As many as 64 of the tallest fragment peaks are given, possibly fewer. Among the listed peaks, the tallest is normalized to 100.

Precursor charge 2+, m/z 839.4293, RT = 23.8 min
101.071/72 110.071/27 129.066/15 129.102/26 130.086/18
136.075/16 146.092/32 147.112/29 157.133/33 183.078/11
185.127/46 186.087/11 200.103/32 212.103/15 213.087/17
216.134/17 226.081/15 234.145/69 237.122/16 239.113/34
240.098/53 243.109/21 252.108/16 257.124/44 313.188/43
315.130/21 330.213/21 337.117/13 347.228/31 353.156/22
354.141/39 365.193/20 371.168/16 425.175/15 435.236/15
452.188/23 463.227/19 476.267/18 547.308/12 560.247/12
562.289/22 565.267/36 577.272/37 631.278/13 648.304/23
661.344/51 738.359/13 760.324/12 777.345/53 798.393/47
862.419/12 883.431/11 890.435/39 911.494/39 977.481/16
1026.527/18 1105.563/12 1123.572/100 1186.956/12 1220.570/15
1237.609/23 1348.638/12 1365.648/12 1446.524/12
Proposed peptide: LAQQNPDLHNAELSK 99%
Mods: none
Chemical formula: C71H116N22O25
Calculated mass: 1676.8482 Da
Precursor mass error: -2.5 ppm
Cleavages seen: 12 of 14
Neutral mass: 1676.844 Da
Order not fixed by the main ion series: L1-A2, L8-H9
Annotation: {"1123.57": "y10", "101.07": "imm. Q", "234.15": "y2", "661.34": "y6", "185.13": "b2", "313.19": "b3", "911.49": "y8", "577.27": "PDLHN internal", "157.13": "a2", "347.23": "y3", "147.11": "y1", "110.07": "imm. H", "129.10": "y1-H2O", "452.19": "HNAE internal", "1237.61": "y11", "648.30": "PDLHNA internal", "562.29": "y10(2+)", "315.13": "NAE internal", "365.19": "LHN internal", "463.23": "PDLH internal", "476.27": "y4", "1026.53": "y9", "130.09": "y1-NH3", "216.13": "y2-H2O", "371.17": "QQN internal", "1220.57": "y11-NH3", "738.36": "y13-H2O(2+)", "1105.56": "y10-H2O", "1348.64": "y12-NH3", "547.31": "y5"}

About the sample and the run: Sample details: run type: standard. Tandem mass spectra were obtained by HCD. Sample: chemically synthesised peptides.